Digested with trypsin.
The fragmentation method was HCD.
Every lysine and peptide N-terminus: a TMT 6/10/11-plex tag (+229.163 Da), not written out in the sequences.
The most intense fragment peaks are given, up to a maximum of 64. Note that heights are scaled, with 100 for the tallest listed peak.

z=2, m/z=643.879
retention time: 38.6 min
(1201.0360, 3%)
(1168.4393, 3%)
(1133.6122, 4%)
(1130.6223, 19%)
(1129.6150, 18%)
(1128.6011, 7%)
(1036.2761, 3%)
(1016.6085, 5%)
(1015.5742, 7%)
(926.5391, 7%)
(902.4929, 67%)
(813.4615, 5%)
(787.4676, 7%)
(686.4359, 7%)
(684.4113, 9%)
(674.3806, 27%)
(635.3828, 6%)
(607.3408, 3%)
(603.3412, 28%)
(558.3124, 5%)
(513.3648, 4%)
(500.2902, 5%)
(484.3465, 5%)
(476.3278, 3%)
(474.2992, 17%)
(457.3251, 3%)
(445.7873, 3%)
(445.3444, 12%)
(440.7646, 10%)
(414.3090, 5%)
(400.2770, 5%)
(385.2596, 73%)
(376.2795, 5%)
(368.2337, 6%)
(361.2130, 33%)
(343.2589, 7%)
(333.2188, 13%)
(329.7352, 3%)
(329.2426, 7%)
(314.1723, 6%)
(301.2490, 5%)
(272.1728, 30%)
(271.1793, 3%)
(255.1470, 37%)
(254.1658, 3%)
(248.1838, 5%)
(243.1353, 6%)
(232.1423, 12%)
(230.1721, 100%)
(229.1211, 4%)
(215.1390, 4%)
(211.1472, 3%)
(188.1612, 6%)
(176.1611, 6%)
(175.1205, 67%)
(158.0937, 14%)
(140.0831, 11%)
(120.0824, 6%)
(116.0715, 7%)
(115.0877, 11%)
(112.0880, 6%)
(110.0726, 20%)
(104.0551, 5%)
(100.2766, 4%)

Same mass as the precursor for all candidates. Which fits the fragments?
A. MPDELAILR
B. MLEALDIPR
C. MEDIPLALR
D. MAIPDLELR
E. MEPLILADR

B
b and y ions matched in the spectrum: 3 for A, 14 for B, 3 for C, 3 for D and 4 for E.

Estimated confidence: 99%
Assignments:
* 230.1721 = whole tag
* 385.2596 = y3
* 902.4929 = b6
* 175.1205 = y1
* 255.1470 = y2-NH3
* 361.2130 = b1
* 272.1728 = y2
* 603.3412 = b3
* 674.3806 = b4
* 474.2992 = b2
* 158.0937 = y1-NH3
* 333.2188 = a1
* 684.4113 = y6
* 787.4676 = b5
* 1015.5742 = b7
* 926.5391 = y8
* 243.1353 = internal LE
* 314.1723 = internal LEA
* 112.0880 = immonium R-NH3
* 368.2337 = y3-NH3
* 104.0551 = immonium M
* 500.2902 = y4
* 813.4615 = y7
* 215.1390 = internal LE-CO
* 229.1211 = internal LD
* 254.1658 = y2-H2O
* 211.1472 = internal IP